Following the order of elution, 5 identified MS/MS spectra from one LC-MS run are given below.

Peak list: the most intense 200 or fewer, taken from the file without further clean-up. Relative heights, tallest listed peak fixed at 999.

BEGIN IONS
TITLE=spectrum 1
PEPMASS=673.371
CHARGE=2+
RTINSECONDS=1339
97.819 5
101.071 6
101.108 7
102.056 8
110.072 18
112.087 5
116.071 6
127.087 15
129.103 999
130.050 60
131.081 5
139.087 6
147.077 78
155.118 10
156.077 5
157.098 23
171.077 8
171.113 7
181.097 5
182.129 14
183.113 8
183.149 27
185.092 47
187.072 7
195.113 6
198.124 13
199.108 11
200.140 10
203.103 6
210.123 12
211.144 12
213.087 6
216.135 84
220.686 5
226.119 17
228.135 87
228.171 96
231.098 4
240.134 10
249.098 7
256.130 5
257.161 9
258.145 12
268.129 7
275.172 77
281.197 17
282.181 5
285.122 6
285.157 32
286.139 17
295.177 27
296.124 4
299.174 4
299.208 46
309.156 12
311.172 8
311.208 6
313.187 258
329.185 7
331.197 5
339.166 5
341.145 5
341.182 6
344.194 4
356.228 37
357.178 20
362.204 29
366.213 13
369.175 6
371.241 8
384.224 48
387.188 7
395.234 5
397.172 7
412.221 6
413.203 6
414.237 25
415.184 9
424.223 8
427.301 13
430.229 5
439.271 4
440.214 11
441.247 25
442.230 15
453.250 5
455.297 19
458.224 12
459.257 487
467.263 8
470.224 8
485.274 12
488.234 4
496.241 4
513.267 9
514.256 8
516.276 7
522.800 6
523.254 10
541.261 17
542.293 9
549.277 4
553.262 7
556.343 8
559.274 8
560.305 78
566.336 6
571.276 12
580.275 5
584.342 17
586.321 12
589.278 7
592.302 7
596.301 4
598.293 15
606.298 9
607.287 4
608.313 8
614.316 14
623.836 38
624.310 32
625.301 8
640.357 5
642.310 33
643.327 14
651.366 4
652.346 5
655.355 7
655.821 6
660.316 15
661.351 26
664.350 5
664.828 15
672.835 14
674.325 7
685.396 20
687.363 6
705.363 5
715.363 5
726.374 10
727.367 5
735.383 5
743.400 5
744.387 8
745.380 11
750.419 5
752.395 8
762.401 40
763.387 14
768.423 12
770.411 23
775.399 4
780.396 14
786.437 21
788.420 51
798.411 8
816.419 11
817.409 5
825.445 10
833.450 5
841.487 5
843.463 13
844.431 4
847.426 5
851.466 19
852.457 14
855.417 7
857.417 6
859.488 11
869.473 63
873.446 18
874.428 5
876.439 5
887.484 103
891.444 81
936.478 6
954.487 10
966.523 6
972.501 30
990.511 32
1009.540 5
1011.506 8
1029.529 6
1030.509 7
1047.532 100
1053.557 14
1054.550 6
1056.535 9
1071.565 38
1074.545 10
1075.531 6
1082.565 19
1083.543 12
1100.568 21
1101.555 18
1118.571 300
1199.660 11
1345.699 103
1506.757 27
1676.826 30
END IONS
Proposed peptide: VKAGVETTTPSKQ
Confidence: almost certain, 99%
Mods: none
Cleavages seen: 12 of 12
Measured neutral mass: 1344.727 Da
Order not fixed by the main ion series: none
Annotated peaks: 129.103 (int(GV-CO)) | 459.257 (y4) | 1118.571 (y11) | 313.187 (int(PSK)) | 887.484 (b9) | 1047.532 (y10) | 228.171 (b2) | 228.135 (int(AGV)) | 216.135 (int(SK)) | 891.444 (y8) | 560.305 (y5) | 147.077 (y1) | 275.172 (y2) | 869.473 (b9-H2O) | 130.050 (y1-NH3) | 185.092 (int(PS)) | 299.208 (b3) | 762.401 (y7) | 623.836 (y12++) | 1071.565 (b11) | 356.228 (b4) | 990.511 (y9) | 972.501 (y9-H2O) | 362.204 (y3) | 295.177 (int(PSK-H2O)) | 661.351 (y6) | 414.237 (int(TPSK)) | 441.247 (y4-H2O) | 157.098 (int(GV)) | 1100.568 (y11-H2O) | 786.437 (b8) | 357.178 (int(AGVE)) | 455.297 (b5) | 584.342 (b6) | 286.139 (int(GVE)) | 281.197 (b3-H2O) | 442.230 (y4-NH3) | 1053.557 (b11-H2O) | 427.301 (a5) | 198.124 (int(SK-H2O)) | 211.144 (b2-NH3) | 258.145 (y2-NH3) | 768.423 (b8-H2O) | 1199.660 (b12) | 745.380 (y7-NH3) | 859.488 (a9) | 199.108 (int(TP)) | 200.140 (int(KA)) | 542.293 (y5-H2O) | 257.161 (y2-H2O) | 744.387 (y7-H2O) | 102.056 (imm. E) | 556.343 (a6) | 387.188 (int(GVET)) | 268.129 (int(GVE-H2O)) | 101.108 (imm. K) | 1030.509 (y10-NH3) | 171.113 (int(TP-CO)) | 1029.529 (y10-H2O) | 966.523 (b10-H2O) | 101.071 (imm. Q) | 203.103 (int(TT)) | 213.087 (int(ET-H2O)) | 181.097 (int(TP-H2O)) | 282.181 (b3-NH3) | 344.194 (y3-H2O) | 231.098 (int(ET))

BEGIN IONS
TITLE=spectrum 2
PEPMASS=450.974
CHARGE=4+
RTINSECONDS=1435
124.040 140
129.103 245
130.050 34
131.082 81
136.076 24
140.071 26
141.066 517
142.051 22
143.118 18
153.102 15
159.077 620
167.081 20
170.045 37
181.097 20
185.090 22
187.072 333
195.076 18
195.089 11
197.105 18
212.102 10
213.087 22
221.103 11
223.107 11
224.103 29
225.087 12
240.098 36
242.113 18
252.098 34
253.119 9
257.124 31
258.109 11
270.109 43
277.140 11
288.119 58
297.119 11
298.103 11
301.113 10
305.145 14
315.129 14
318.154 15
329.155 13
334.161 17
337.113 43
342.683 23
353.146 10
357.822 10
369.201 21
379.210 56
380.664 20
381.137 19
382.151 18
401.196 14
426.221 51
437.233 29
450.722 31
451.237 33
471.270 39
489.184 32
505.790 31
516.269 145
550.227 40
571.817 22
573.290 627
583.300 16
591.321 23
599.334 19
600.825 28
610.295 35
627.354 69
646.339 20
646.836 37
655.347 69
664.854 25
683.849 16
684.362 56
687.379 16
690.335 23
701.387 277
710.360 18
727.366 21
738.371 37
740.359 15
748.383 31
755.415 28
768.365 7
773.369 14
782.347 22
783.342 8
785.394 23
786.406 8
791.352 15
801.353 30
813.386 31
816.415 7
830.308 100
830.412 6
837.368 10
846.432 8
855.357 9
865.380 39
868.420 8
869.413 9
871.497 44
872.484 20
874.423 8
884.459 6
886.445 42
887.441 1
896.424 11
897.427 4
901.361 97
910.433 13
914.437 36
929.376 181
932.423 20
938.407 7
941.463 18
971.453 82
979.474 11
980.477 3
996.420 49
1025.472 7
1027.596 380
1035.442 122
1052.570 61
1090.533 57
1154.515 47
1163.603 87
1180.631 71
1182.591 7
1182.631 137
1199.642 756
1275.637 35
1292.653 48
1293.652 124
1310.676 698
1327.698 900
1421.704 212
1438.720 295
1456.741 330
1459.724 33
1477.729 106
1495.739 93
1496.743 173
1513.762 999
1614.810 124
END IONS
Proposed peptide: GETGEQGDRGIKGHRGF
Confidence: almost certain, 99%
Mods: none
Cleavages seen: 13 of 16
Species: Homo sapiens
Measured neutral mass: 1799.867 Da
Order not fixed by the main ion series: G1-E2, G10-I11, G16-F17
Annotated peaks: 1513.762 (y14) | 1327.698 (y12) | 1199.642 (y11) | 1310.676 (y12-NH3) | 573.290 (y5) | 159.077 (a2) | 1027.596 (y9) | 187.072 (b2) | 1456.741 (y13) | 1438.720 (y13-H2O) | 701.387 (y6) | 1496.743 (y14-NH3) | 516.269 (y4) | 1614.810 (y15) | 655.347 (y12-H2O++) | 288.119 (b3) | 379.210 (y3) | 684.362 (y6-NH3) | 871.497 (y8) | 270.109 (b3-H2O) | 240.098 (int(EQ-H2O)) | 505.790 (y9-NH3++) | 748.383 (y14-H2O++) | 591.321 (y11-H2O++) | 342.683 (y6-NH3++) | 571.817 (y10++) | 315.129 (int(GEQ)) | 329.155 (int(GDR)) | 258.109 (int(EQ)) | 195.089 (int(GH)) | 297.119 (int(GEQ-H2O)) | 223.107 (y2) | 301.113 (int(QGD))

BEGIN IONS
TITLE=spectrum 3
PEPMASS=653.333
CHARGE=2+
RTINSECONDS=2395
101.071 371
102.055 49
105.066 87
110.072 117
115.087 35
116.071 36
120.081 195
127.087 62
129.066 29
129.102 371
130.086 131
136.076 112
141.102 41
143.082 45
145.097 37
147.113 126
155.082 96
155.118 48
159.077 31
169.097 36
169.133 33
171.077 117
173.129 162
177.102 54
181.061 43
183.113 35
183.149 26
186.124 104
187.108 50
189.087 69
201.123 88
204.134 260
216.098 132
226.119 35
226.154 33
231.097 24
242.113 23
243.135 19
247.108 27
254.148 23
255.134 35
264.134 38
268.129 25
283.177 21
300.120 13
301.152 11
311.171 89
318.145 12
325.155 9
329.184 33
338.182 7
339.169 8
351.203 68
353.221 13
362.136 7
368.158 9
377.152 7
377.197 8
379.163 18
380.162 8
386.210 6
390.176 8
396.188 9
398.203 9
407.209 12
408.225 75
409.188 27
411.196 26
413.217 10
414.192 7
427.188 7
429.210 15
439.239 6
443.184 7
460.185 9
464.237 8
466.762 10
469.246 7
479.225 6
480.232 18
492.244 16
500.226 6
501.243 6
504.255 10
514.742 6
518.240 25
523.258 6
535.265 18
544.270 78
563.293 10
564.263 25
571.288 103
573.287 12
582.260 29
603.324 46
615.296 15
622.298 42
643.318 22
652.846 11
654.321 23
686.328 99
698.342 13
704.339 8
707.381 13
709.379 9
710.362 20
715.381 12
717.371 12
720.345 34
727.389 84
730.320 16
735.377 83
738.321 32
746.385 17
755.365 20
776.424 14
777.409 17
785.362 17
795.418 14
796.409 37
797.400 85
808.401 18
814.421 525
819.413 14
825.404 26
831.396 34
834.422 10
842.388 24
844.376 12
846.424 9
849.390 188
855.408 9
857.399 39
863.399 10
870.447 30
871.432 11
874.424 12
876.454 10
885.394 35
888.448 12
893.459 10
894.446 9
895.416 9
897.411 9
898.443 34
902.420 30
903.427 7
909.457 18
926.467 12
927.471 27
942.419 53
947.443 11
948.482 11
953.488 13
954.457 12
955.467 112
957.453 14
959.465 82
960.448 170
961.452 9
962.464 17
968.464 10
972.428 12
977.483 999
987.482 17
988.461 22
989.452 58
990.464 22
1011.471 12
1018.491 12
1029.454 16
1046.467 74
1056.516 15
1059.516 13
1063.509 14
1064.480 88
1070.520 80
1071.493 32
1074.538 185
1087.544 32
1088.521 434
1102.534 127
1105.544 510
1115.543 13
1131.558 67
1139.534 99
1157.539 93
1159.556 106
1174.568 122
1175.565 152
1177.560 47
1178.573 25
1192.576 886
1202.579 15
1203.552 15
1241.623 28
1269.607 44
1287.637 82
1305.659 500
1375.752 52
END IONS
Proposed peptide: LSQYSRYGFGK
Confidence: almost certain, 99%
Mods: none
Cleavages seen: 10 of 10
Species: Homo sapiens
Measured neutral mass: 1304.651 Da
Order not fixed by the main ion series: none
Annotated peaks: 977.483 (y8) | 1192.576 (y10) | 814.421 (y7) | 1105.544 (y9) | 1305.659 (precursor) | 1088.521 (y9-NH3) | 101.071 (imm. Q) | 129.102 (y1-H2O) | 204.134 (y2) | 120.081 (imm. F) | 1074.538 (a9) | 173.129 (a2) | 1175.565 (y10-H2O iso1) | 216.098 (int(SQ)) | 130.086 (y1-NH3) | 1102.534 (b9) | 147.113 (y1) | 1174.568 (y10-H2O) | 136.076 (imm. Y) | 955.467 (b8) | 1159.556 (b10) | 186.124 (y2-H2O) | 571.288 (y5) | 311.171 (b3-H2O) | 201.123 (b2) | 797.400 (y7-NH3) | 727.389 (y6) | 735.377 (b6) | 959.465 (y8-H2O) | 544.270 (y9-H2O++) | 408.225 (y4) | 351.203 (y3) | 1131.558 (a10) | 187.108 (y2-NH3) | 796.409 (y7-H2O) | 183.113 (b2-H2O) | 898.443 (b7) | 329.184 (b3) | 870.447 (a7) | 927.471 (a8) | 710.362 (y6-NH3) | 379.163 (int(SQY)) | 535.265 (int(QYSR)) | 492.244 (b4) | 707.381 (a6) | 717.371 (b6-H2O) | 368.158 (int(YGF))

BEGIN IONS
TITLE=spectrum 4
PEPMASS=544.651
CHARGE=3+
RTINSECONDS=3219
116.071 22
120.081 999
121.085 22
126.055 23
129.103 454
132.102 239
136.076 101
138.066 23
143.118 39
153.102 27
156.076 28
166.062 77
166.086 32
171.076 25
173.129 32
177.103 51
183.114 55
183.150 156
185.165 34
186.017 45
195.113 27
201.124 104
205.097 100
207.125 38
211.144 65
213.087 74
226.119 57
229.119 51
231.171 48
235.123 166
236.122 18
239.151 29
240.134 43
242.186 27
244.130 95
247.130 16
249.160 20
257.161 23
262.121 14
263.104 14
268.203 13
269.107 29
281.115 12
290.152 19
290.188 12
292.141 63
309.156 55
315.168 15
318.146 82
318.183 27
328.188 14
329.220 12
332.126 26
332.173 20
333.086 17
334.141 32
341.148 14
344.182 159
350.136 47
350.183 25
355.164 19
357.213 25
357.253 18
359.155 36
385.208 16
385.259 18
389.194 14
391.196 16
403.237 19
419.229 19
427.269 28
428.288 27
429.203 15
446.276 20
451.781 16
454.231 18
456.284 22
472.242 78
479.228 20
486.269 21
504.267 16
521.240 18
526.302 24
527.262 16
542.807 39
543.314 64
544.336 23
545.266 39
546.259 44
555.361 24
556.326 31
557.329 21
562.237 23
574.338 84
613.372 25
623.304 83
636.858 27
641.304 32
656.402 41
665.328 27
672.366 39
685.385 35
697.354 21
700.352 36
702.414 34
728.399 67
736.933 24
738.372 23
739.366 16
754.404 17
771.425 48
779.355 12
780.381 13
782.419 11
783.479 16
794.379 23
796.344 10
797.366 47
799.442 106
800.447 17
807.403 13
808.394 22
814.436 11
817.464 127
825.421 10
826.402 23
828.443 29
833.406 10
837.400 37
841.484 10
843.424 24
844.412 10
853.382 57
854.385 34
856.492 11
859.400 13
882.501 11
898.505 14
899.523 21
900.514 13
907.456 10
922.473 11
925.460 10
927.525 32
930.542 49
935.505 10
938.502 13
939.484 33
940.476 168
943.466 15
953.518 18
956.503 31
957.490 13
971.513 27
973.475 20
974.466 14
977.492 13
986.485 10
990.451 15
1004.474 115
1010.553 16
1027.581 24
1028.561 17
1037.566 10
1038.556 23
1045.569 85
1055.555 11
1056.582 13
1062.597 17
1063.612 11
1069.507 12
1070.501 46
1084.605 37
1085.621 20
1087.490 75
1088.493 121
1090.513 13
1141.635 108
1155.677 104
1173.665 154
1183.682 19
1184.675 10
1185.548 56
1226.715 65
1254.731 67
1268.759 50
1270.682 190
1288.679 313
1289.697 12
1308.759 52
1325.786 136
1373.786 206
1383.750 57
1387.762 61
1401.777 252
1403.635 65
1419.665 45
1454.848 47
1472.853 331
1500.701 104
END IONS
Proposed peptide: FGIKQKDIDKDLVI
Confidence: almost certain, 99%
Mods: none
Cleavages seen: 11 of 13
Species: Homo sapiens
Measured neutral mass: 1630.931 Da
Order not fixed by the main ion series: F1-G2, K6-D7
Annotated peaks: 120.081 (imm. F) | 1288.679 (b11) | 1401.777 (b12) | 132.102 (y1) | 1373.786 (a12) | 1270.682 (b11-H2O) | 1173.665 (b10) | 817.464 (b7) | 799.442 (b7-H2O) | 205.097 (b2) | 1045.569 (b9) | 574.338 (b5) | 472.242 (int(KDID)) | 1383.750 (b12-H2O) | 177.103 (a2) | 930.542 (b8) | 231.171 (y2) | 359.155 (int(DKD)) | 685.385 (y6-NH3) | 702.414 (y6) | 556.326 (b5-H2O) | 427.269 (int(GIKQ)) | 318.183 (b3) | 357.213 (int(KDI)) | 456.284 (int(KDLV)) | 121.085 (imm. F iso1) | 557.329 (b5-H2O iso1) | 446.276 (b4) | 385.259 (int(KQK)) | 800.447 (b7-H2O iso1) | 328.188 (int(DLV)) | 290.188 (a3)

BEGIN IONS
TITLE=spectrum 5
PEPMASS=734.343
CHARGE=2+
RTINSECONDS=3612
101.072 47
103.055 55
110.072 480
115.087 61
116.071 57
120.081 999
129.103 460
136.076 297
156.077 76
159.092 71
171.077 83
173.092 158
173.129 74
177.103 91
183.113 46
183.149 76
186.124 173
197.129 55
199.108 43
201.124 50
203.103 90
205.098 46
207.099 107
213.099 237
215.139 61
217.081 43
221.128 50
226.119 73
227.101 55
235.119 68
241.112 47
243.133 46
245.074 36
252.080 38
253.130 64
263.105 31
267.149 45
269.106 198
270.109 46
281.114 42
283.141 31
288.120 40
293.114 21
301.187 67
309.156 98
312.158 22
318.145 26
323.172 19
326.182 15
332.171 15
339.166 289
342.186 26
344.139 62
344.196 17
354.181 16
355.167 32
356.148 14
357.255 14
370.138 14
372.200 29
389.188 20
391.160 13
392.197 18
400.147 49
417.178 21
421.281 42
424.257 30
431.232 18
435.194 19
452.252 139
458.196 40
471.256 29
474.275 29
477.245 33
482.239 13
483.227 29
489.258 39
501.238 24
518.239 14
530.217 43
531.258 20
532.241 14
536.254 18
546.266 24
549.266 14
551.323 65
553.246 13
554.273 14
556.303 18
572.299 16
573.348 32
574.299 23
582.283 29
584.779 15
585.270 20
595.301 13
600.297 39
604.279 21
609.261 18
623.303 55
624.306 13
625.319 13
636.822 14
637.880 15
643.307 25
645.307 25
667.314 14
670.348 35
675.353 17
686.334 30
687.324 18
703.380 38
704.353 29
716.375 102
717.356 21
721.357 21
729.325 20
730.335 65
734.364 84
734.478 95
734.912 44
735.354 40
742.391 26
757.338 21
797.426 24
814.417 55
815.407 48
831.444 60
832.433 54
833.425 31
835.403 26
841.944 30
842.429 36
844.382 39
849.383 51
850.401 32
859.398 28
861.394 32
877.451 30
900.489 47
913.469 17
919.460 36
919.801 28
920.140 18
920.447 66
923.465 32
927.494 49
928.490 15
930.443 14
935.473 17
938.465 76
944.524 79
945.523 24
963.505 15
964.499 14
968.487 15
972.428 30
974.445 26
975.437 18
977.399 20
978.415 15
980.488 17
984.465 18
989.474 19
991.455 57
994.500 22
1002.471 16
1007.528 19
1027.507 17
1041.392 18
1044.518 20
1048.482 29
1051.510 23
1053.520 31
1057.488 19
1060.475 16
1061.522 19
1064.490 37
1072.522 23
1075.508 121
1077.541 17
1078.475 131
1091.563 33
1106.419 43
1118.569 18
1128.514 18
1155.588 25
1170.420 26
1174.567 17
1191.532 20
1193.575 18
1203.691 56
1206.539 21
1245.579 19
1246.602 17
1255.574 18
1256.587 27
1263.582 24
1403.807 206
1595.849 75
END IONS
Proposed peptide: GFGKSFNSLWMHG
Confidence: almost certain, 99%
Mods: none
Cleavages seen: 9 of 12
Species: Homo sapiens
Measured neutral mass: 1466.671 Da
Order not fixed by the main ion series: G1-F2, G3-K4, H12-G13
Annotated peaks: 120.081 (imm. F) | 110.072 (imm. H) | 213.099 (y2) | 1078.475 (y9) | 177.103 (a2) | 938.465 (b9) | 159.092 (imm. W) | 920.447 (b9-H2O) | 730.335 (y6) | 344.139 (y3) | 991.455 (y8) | 623.303 (y11-H2O++) | 205.098 (b2) | 530.217 (y4) | 844.382 (y7) | 477.245 (b5) | 372.200 (b4-H2O) | 1256.587 (b11 iso1) | 643.307 (y5) | 1263.582 (y11) | 1245.579 (y11-H2O) | 1255.574 (b11) | 1060.475 (y9-H2O) | 554.273 (b10-NH3++)

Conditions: The biological material was derived from Homo sapiens. Enamel etched with 1.5 M HCl (three 4-min or one 10-min incubation), dried, desalted on SDB-XC StageTips; nanoLC on 50 cm C18 column, Q Exactive Plus, data-dependent HCD MS/MS. Recorded for this sample: material: tooth enamel (archaeological remains). Enzyme field: none; sample not digested.